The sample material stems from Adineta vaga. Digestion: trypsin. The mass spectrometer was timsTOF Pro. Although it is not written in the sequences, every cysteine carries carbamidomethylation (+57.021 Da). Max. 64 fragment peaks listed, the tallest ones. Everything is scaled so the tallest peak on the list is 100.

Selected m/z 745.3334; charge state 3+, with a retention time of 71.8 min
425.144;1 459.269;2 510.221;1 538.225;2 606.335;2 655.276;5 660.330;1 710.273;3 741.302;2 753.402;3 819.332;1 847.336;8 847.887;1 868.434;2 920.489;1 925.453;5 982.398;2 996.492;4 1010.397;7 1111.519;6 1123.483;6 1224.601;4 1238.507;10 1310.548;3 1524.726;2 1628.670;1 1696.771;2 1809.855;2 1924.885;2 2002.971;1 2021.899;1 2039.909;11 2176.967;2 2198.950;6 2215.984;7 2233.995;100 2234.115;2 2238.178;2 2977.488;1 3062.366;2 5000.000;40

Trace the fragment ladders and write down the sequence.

A neutral mass of 2232.978 Da follows from the precursor at m/z 745.3334 with charge 3+.

Take water plus a proton (19.018) as the start and read the y series from the C-terminus:
y(n) 459.269: +440.251 = a stretch of undetermined residues
y(n) 606.335: +147.066 = F
y(n) 753.402: +147.067 = F
y(n) 868.434: +115.032 = D
y(n) 925.453: +57.019 = G
y(n) 996.492: +71.039 = A
y(n) 1111.519: +115.027 = D
y(n) 1224.601: +113.082 = L/I
y(n) 1524.726: +300.125 = a gap (could be H + Y, or N + W, in either order)
y(n) 1696.771: +172.045 = a gap (could be D + G, in either order)
y(n) 1809.855: +113.084 = L/I
y(n) 1924.885: +115.030 = D
y(n) 2039.909: +115.024 = D
y(n) 2176.967: +137.058 = H
Mass difference, last y ion to MH+: 57.02 = G

b fragments, read from the N-terminus, starting with one proton (1.007):
b(n) 425.144: +424.137 = a stretch of undetermined residues
b(n) 538.225: +113.081 = L/I
b(n) 710.273: +172.048 = a gap (could be D + G, in either order)
b(n) 847.336: +137.063 = H
b(n) 1010.397: +163.061 = Y
b(n) 1123.483: +113.086 = L/I
b(n) 1238.507: +115.024 = D
b(n) 1628.670: +390.163 = a stretch of undetermined residues

Partial sequence: GHDDL{172.048}HYLDAGDFF{440.251}. Each L may be isoleucine.

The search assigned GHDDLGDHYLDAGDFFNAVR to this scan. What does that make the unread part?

Gap 172.048 -> GD (172.048)
Gap 440.251 -> NAVR (440.250)
Whole peptide: calculated 2232.982 Da, measured 2232.978.

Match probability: 0.99
Interpreted peaks: 2233.995: parent+, 2039.909: y18+, 1238.507: b11+, 847.336: b8+, 1010.397: b9+, 1123.483: b10+, 1111.519: y10+, 925.453: y8+, 655.276: b12++, 996.492: y9+, 1224.601: y11+, 753.402: y6+, 710.273: b7+, 606.335: y5+, 1696.771: y15+, 982.398: a9+, 1924.885: y17+, 1809.855: y16+, 2176.967: y19+, 1524.726: y13+, 741.302: b14++, 868.434: y7+, 459.269: y4+, 538.225: b5+, 1628.670: b15+, 2021.899: y18-H2O+, 425.144: b4+